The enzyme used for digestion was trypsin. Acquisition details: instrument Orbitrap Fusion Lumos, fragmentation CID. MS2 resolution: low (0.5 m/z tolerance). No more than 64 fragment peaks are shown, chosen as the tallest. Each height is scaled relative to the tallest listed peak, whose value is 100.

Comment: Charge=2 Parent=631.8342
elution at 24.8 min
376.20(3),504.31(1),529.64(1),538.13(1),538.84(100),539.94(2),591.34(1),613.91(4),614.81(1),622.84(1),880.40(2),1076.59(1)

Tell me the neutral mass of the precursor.
Evaluating 2 × (m/z − 1.00728) gives 1261.654 Da.

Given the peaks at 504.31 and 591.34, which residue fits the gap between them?
A residue mass of 87.03, that of serine (S), matches the observed gap of 87.03.

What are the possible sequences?
- SVPVC(cam)ESQK(tmt) (0.99)

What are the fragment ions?
y1 376.20; y2 504.31; y7 2+ 538.84; y3 591.34

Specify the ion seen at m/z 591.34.
You are looking at y3 at m/z 591.34, which corresponds to the last 3 residues (SQK), charge 1+.

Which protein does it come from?
Chromosome alignment-maintaining phosphoprotein 1 (CHAMP1, Q96JM3), residues 190 to 198.

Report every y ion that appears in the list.
y1, y2, y3 and y7.

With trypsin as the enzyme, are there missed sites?
Count: 0.